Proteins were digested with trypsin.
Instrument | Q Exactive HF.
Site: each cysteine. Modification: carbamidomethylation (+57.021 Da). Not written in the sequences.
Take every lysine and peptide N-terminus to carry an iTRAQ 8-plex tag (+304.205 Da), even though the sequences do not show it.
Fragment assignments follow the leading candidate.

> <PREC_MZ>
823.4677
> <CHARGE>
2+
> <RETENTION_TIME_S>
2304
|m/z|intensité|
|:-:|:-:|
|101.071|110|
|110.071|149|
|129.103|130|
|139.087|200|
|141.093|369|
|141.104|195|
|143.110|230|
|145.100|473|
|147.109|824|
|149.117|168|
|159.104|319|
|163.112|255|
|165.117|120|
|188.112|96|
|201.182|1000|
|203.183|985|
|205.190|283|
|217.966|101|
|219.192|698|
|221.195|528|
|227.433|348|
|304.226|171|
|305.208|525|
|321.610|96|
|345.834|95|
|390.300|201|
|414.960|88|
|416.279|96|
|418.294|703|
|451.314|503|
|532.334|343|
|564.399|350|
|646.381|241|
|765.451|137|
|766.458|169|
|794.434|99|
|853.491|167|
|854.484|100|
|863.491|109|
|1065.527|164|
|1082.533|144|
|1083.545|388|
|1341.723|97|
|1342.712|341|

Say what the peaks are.
y_1 (451.31); y_2 (564.40); y_4 (766.46); y_5 (853.49); b_1 (418.29); b_2 (532.33); b_3 (646.38); b_7 (1082.53); b_7-NH3 (1065.53); a_1 (390.30); intact tag (305.21)

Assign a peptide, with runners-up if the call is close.
1. INNFSSDIK, probability 99%

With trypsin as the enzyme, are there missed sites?
Count: 0.

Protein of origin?
Lymphocyte cytosolic protein 1 (A0A8C2SEY5), residues 355 to 363; number of other genes with the same peptide: 5.

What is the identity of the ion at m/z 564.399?
What appears at m/z 564.399 is y_2, namely the last 2 residues (IK), charge 1+.

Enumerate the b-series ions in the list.
b1, b2, b3 and b7.